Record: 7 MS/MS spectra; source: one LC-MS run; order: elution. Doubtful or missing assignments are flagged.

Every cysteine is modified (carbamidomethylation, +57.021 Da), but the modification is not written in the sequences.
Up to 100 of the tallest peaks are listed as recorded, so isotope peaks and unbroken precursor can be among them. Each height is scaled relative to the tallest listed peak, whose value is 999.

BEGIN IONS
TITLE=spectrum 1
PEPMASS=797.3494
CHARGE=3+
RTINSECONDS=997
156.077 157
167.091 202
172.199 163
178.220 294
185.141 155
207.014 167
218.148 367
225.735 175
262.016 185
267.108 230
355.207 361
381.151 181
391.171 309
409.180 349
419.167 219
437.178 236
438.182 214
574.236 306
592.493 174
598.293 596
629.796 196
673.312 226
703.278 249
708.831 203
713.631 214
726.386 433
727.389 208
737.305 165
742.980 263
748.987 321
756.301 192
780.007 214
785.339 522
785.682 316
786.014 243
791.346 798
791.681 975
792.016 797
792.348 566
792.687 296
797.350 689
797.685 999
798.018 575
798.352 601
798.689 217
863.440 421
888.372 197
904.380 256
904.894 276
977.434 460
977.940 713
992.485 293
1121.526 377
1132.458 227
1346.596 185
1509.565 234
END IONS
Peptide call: (+42.01)-EAGHHEAAEASHEEHKGGEHAK, 0.85
Chemical formula: C98H144N34O37
Taxon: Flavobacterium johnsoniae
Neutral mass: 2389.026 Da
Peak annotations: y(2) 218.148; internal HE 267.108; y(3) 355.207; internal GGEH 381.151; a(4) 409.180; b(4)-H2O 419.167; b(4) 437.178; b(5) 574.236; y(6) 598.293; y(11)++ 629.796; y(12)++ 673.312; b(6) 703.278; y(13)++ 708.831; y(7) 726.386; y(7) iso1 727.389; b(7)-H2O 756.301; prec-H2O+++ 791.346; prec-H2O+++ iso1 791.681; prec-H2O+++ iso2 792.016; prec-H2O+++ iso3 792.348; prec+++ 797.350; prec+++ iso1 797.685; prec+++ iso2 798.018; prec+++ iso3 798.352; y(8) 863.440; b(16)-NH3++ 888.372; y(18)++ 977.434; y(18)++ iso1 977.940; y(9) 992.485; y(10) 1121.526; b(11) 1132.458

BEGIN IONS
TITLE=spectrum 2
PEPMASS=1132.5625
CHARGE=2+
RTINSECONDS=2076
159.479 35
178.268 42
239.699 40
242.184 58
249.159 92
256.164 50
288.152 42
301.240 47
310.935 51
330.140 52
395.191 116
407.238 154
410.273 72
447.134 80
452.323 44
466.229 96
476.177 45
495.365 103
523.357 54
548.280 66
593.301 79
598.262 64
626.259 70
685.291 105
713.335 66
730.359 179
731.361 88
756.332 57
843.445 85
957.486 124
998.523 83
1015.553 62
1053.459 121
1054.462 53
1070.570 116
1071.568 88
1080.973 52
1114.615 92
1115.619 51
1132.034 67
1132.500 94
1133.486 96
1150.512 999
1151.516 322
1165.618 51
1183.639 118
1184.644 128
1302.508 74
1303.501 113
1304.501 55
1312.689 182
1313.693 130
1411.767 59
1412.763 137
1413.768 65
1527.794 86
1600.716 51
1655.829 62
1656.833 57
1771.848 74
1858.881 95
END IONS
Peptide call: not identified
Neutral mass: 2263.110 Da

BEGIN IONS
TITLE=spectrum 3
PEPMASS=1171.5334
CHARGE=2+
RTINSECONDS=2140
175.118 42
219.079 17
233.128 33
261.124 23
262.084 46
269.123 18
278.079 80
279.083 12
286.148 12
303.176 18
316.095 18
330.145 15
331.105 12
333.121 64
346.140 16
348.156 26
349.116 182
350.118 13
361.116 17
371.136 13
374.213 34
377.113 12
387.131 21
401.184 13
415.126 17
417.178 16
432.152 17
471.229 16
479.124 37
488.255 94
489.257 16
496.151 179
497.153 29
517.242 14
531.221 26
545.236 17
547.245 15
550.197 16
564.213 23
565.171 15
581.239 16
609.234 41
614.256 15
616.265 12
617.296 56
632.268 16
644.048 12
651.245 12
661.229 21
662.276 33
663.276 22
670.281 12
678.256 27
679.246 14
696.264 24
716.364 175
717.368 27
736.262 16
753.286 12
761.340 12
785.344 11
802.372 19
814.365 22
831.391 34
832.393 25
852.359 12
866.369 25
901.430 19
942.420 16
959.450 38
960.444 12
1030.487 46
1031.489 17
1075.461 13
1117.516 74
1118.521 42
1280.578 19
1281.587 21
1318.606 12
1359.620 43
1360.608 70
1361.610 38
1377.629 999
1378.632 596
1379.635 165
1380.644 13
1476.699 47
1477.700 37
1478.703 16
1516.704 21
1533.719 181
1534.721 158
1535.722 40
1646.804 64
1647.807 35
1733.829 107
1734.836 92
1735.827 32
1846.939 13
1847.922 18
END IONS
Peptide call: M(+31.99)NAM(+15.99)ISLGVPYSAQDVENAQR, 0.85
Chemical formula: C96H156N28O36S2
Taxon: Flavobacterium johnsoniae
Neutral mass: 2341.052 Da
Peak annotations: y(1) 175.118; internal AM(+15.99) 219.079; internal M(+15.99)I-CO 233.128; internal M(+15.99)I 261.124; b(2) 278.079; b(2) iso1 279.083; y(2)-NH3 286.148; y(2) 303.176; internal M(+15.99)IS-H2O 330.145; b(3)-H2O 331.105; internal NAM(+15.99) 333.121; internal M(+15.99)IS 348.156; b(3) 349.116; b(3) iso1 350.118; y(3) 374.213; b(4)-CH4SO 432.152; y(4)-NH3 471.229; b(4)-NH3 479.124; y(4) 488.255; y(4) iso1 489.257; b(4) 496.151; b(4) iso1 497.153; b(5)-CH4SO 545.236; internal PYSAQ 547.245; a(5) 581.239; b(5) 609.234; y(5) 617.296; b(6)-CH4SO 632.268; internal PYSAQD 662.276; internal PYSAQD iso1 663.276; b(6)-H2O 678.256; b(6) 696.264; y(6) 716.364; y(6) iso1 717.368; b(8)-CH4SO 802.372; y(7)-NH3 814.365; y(7) 831.391; y(7) iso1 832.393; b(8) 866.369; y(8)-NH3 942.420; y(8) 959.450; y(9) 1030.487; y(9) iso1 1031.489; y(10) 1117.516; y(10) iso1 1118.521; y(11) 1280.578; y(11) iso1 1281.587; y(12)-H2O 1359.620; y(12)-NH3 1360.608; y(12)-NH3 iso1 1361.610; y(12) 1377.629; y(12) iso1 1378.632; y(12) iso2 1379.635; y(12) iso3 1380.644; y(13) 1476.699; y(13) iso1 1477.700; y(13) iso2 1478.703; y(14)-NH3 1516.704; y(14) 1533.719; y(14) iso1 1534.721; y(14) iso2 1535.722; y(15) 1646.804; y(15) iso1 1647.807; y(16) 1733.829; y(16) iso1 1734.836; y(16) iso2 1735.827

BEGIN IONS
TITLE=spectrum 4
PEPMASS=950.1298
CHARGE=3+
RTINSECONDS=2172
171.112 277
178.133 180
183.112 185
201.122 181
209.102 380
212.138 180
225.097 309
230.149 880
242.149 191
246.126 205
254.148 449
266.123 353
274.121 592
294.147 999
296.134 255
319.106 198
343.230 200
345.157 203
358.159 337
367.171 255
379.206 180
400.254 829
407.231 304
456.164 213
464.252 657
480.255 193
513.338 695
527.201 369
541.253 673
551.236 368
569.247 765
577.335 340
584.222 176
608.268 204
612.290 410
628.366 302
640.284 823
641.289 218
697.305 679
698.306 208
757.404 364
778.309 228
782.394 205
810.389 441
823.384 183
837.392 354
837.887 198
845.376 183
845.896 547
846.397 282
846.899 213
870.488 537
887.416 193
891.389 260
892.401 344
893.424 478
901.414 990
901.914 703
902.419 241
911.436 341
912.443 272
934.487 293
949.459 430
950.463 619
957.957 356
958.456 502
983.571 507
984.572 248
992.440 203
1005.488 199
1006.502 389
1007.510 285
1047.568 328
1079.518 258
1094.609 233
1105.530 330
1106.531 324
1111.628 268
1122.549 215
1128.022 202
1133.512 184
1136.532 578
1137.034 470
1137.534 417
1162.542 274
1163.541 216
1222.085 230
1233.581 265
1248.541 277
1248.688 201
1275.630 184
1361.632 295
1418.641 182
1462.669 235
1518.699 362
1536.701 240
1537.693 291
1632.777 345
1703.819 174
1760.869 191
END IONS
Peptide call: ICASHAGLTLGED(-18.01)GATHQILEDIGLM(+15.99)K, 0.50; ICASHAGLTLGE(-18.01)DGATHQILEDIGLM(+15.99)K, 0.25; ICASHAGLTLGEDGAT(-18.01)HQILEDIGLM(+15.99)K, 0.10
Positional isomers that this scan does not fully resolve.
Taxon: Flavobacterium johnsoniae
Neutral mass: 2847.368 Da
Peak annotations (first sequence): y(2)-CH4SO 230.149; internal AGL 242.149; a(2) 246.126; internal HAG 266.123; b(2) 274.121; y(2) 294.147; internal ASH 296.134; internal CAS 319.106; y(3)-CH4SO 343.230; b(3) 345.157; internal LED 358.159; internal THQ 367.171; internal HQI 379.206; y(4)-CH4SO 400.254; y(3) 407.231; internal CASH 456.164; y(4) 464.252; internal THQI 480.255; y(5)-CH4SO 513.338; a(5) 541.253; b(5)-H2O 551.236; b(5) 569.247; y(5) 577.335; a(6) 612.290; y(6)-CH4SO 628.366; b(6) 640.284; b(6) iso1 641.289; b(7) 697.305; b(7) iso1 698.306; y(7)-CH4SO 757.404; a(8) 782.394; b(8) 810.389; b(17)++ 837.392; b(17)++ iso1 837.887; y(8)-CH4SO 870.488; b(18)-H2O++ 892.401; b(9)-H2O 893.424; b(18)++ 901.414; b(18)++ iso1 901.914; b(18)++ iso2 902.419; b(9) 911.436; y(26)+++ 912.443; y(8) 934.487; b(19)++ 957.957; b(19)++ iso1 958.456; y(9)-CH4SO 983.571; y(9)-CH4SO iso1 984.572; b(20)-H2O++ 1005.488; b(10)-H2O 1006.502; b(10)-H2O iso1 1007.510; y(9) 1047.568; y(10)-CH4SO 1111.628; b(22)-NH3++ 1128.022; b(22)++ 1136.532; b(22)++ iso1 1137.034; b(22)++ iso2 1137.534; y(11)-CH4SO 1248.688; b(16)-H2O 1518.699; b(16) 1536.701; b(16) iso1 1537.693; y(17)-CH4SO 1760.869

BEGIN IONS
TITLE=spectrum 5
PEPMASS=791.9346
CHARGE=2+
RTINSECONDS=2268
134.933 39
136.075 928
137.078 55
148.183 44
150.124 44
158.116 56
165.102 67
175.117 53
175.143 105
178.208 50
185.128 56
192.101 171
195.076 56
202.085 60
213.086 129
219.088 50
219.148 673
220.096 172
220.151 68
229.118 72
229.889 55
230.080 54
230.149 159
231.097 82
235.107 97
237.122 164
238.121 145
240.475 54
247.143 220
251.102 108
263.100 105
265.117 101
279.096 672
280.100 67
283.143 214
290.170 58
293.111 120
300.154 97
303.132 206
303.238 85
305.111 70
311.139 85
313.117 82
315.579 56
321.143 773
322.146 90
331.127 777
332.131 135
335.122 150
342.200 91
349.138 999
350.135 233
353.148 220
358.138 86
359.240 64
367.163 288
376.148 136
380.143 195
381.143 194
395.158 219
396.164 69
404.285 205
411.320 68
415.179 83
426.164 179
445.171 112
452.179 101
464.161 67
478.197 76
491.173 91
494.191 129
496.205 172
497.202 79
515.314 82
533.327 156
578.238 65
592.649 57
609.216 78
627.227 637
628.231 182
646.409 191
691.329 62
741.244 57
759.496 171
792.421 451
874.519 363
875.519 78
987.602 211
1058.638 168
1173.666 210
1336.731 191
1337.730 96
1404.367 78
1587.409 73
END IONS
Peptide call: VFYDAIDIIETKK(+28.03), 0.85
Chemical formula: C75H119N15O22
Taxon: Flavobacterium johnsoniae
Neutral mass: 1581.855 Da
Peak annotations: immonium Y 136.075; immonium Y iso1 137.078; y(1)-NH3 158.116; y(1) 175.143; a(2) 219.148; a(2) iso1 220.151; b(2) 247.143; internal DAI 300.154; y(2) 303.238; internal IDI 342.200; internal YDA 350.135; y(3) 404.285; internal DAID 415.179; internal FYD 426.164; internal FYDA 497.202; y(4)-H2O 515.314; y(4) 533.327; y(5) 646.409; y(6) 759.496; y(7) 874.519; y(7) iso1 875.519; y(8) 987.602; y(9) 1058.638; y(10) 1173.666; y(11) 1336.731; y(11) iso1 1337.730

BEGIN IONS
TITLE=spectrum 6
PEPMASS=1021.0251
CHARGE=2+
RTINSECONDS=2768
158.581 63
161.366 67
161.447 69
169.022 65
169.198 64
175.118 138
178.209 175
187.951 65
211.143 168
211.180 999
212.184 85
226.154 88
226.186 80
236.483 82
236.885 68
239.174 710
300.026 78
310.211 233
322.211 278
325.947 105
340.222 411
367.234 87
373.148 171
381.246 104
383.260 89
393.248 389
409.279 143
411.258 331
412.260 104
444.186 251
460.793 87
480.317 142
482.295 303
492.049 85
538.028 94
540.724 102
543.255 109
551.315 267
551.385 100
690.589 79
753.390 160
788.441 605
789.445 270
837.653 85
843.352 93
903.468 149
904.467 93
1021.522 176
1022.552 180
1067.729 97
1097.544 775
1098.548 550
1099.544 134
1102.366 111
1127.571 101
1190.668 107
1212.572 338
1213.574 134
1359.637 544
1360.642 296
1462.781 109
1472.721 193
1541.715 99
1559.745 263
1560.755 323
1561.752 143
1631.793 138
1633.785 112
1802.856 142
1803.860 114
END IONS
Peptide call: (+26.02)-IVTAASLFDGHDAAINIMR, 0.90
Taxon: Flavobacterium johnsoniae
Neutral mass: 2040.036 Da
Peak annotations: y(1) 175.118; a(2) 211.180; a(2) iso1 212.184; b(2) 239.174; b(3)-H2O 322.211; b(3) 340.222; a(4) 383.260; b(4)-H2O 393.248; b(4) 411.258; b(4) iso1 412.260; b(5) 482.295; b(6)-H2O 551.315; y(7) 788.441; y(7) iso1 789.445; y(8) 903.468; y(8) iso1 904.467; y(10) 1097.544; y(10) iso1 1098.548; y(10) iso2 1099.544; y(11) 1212.572; y(11) iso1 1213.574; y(12) 1359.637; y(12) iso1 1360.642; y(13) 1472.721; y(14) 1559.745; y(14) iso1 1560.755; y(14) iso2 1561.752

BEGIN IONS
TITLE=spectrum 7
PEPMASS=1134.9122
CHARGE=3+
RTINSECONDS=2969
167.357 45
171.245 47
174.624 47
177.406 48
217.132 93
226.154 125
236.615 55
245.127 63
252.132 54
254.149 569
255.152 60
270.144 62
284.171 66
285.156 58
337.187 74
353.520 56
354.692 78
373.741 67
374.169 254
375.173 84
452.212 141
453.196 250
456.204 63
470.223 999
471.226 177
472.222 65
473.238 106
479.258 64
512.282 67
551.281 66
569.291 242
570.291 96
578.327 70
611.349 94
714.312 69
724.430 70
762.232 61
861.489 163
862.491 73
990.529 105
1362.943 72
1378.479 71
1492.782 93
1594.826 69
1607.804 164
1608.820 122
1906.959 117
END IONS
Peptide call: (+26.02)-LNTDVVNSGPFEVVNALDFNQIEHLVEVHK, 0.40
Neutral mass: 3401.715 Da
Peak annotations: internal PF-CO 217.132; a(2) 226.154; internal PF 245.127; b(2) 254.149; b(2) iso1 255.152; y(2) 284.171; internal VNA 285.156; b(3)-H2O 337.187; internal PFE 374.169; internal PFE iso1 375.173; b(4)-H2O 452.212; b(4)-NH3 453.196; b(4) 470.223; b(4) iso1 471.226; internal PFEV 473.238; internal EHLV 479.258; y(4) 512.282; b(5)-H2O 551.281; b(5) 569.291; b(5) iso1 570.291; y(5) 611.349; y(6) 724.430; y(7) 861.489; y(7) iso1 862.491; y(8) 990.529; y(12) 1492.782; y(13) 1607.804; y(13) iso1 1608.820

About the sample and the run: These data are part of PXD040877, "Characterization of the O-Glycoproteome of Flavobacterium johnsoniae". The sample under study is from Flavobacterium johnsoniae UW101. Conditions of this sample: strain: UW101; material: soluble fraction; extract: SDS-PAGE gel bands, trypsin digest. For digestion, trypsin was used. The experiment used Orbitrap Fusion Lumos as its mass spectrometer.